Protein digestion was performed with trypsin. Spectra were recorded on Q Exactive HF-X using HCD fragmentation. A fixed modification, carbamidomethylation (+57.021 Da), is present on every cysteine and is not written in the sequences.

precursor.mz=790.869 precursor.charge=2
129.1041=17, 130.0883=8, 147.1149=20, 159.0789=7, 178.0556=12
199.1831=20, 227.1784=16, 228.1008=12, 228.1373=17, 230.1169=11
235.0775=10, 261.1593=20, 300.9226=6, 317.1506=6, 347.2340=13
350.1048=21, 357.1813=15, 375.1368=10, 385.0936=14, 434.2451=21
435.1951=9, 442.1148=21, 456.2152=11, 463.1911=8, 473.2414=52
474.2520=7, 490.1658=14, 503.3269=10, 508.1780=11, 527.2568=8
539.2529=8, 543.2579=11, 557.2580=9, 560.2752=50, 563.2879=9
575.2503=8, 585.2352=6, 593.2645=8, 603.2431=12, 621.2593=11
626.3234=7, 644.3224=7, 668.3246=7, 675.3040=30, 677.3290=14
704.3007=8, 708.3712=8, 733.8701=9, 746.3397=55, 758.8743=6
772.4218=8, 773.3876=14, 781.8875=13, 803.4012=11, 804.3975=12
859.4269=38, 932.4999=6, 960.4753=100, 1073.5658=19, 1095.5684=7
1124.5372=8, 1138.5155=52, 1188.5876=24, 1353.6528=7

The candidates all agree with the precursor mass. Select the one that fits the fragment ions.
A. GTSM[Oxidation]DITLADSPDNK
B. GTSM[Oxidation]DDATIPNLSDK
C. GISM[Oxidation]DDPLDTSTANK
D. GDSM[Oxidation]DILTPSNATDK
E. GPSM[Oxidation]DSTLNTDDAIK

The answer is A. Matched b and y ion counts: 13 for A, 5 for B, 2 for C, 1 for D and 1 for E.

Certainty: very strong
Labelled peaks: y9 = 960.4753, y7 = 746.3397, y4 = 473.2414, y5 = 560.2752, y8 = 859.4269, y6 = 675.3040, y11 = 1188.5876, int SM[Oxidation]D = 350.1048, y1 = 147.1149, y2 = 261.1593, y10 = 1073.5658, y1-H2O = 129.1041, b5-H2O = 490.1658, b3-H2O = 228.1008, b6 = 621.2593, b5 = 508.1780, y4-NH3 = 456.2152, int SM[Oxidation] = 235.0775, b4-H2O = 375.1368, int SM[Oxidation]DI = 463.1911, b7-H2O = 704.3007, y1-NH3 = 130.0883, a6 = 593.2645, b2 = 159.0789, precursor-CH4SO^2 = 758.8743